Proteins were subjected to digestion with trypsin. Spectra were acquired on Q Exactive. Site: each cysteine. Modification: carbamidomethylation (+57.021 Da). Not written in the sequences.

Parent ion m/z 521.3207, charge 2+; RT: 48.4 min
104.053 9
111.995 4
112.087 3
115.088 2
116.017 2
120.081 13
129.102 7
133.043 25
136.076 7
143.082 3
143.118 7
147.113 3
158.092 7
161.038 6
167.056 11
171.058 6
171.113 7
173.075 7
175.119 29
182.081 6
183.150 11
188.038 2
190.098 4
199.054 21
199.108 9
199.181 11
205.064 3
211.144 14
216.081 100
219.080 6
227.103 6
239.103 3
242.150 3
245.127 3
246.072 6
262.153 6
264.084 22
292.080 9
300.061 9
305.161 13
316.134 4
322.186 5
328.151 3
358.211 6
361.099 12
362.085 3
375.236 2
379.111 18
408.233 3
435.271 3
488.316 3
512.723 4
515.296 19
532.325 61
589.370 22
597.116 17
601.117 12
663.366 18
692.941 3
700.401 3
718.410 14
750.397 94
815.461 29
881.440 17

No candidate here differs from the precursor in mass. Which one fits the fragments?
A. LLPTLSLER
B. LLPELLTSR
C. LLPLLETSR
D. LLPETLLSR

Selected: D, LLPETLLSR. b and y ions matched: 4 for A, 6 for B, 5 for C and 8 for D.

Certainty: 99%
Peak assignments:
  112.087 imm R-NH3
  158.092 y1-NH3
  175.119 y1
  199.181 a2
  245.127 y2-NH3
  262.153 y2
  358.211 y3-NH3
  375.236 y3
  408.233 y7^2
  488.316 y4
  589.370 y5
  700.401 y6-H2O
  718.410 y6
  815.461 y7
Probable second peptide in the scan: CMSMPLFR/2 at m/z 521.24, with b2 292.080, y2 322.186, b3 379.111, y3 435.271, y4 532.325, y5 663.366, y6 750.397, y7 881.440